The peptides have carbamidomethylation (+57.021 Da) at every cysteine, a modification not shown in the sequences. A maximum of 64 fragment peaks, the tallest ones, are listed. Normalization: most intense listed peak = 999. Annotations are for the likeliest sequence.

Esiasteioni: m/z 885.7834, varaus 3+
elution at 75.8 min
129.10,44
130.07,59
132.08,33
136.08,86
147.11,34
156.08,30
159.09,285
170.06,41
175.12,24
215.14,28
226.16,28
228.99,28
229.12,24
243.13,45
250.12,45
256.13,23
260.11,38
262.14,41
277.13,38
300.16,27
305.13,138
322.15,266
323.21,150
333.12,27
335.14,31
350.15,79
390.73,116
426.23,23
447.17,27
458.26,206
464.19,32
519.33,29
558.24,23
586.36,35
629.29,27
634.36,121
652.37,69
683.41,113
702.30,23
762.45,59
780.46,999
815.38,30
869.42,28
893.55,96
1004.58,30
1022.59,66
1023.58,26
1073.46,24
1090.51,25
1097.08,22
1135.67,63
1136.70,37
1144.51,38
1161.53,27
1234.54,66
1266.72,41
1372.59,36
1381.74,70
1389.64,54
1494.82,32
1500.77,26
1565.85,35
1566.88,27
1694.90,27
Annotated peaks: y1 +K at 147.11, y2 +D at 262.14, y4 +PV at 458.26, y5 +K at 586.36, y6 +P at 683.41, y7 +P at 780.46, y7^2 at 390.73, y8 +I at 893.55, y9 +E at 1022.59, y10 +L at 1135.67, y11 +M at 1266.72, y12 +D at 1381.74, y13 +L at 1494.82, y14 +A at 1565.85, y15 +E at 1694.90, b2 +WY at 350.15, b3 +N at 464.19, b10 at 1161.53, b12 +LD at 1389.64, y1-H2O at 129.10, y7-H2O at 762.45, y9-H2O at 1004.58, b3-NH3 at 447.17, b6-NH3 at 702.30, b7-NH3 at 815.38, b9-NH3 at 1073.46, a2 at 322.15, int(TL) at 215.14, int(PK) at 226.16, int(LD) at 229.12, int(LE) at 243.13, int(GPT) at 256.13, int(ALD) at 300.16, int(PPK) at 323.21, int(YNG) at 335.14, int(PPKPV) at 519.33, int(PPKPVD) at 634.36, Imm-Y at 136.08, Imm-W at 159.09
Putative peptide: WYNGPTLEEALDMLEIPPKPVDK
Confidence: 0.99
Modified residues: none
Calculated monoisotopic mass: 2654.3302 Da
Error: -0.7 ppm
Intensity explained: 78%
Bond coverage: 16 of 22
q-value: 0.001
Order not shown by the fragments: W1-Y2, G4-E8, P20-V21

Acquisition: The sample: organism: Metallosphaera javensis; material: whole cells; treatment: none (host monoculture). Digestion protease: trypsin. The peptide ions were fragmented by HCD; the mass spectrometer was Orbitrap Exploris 480.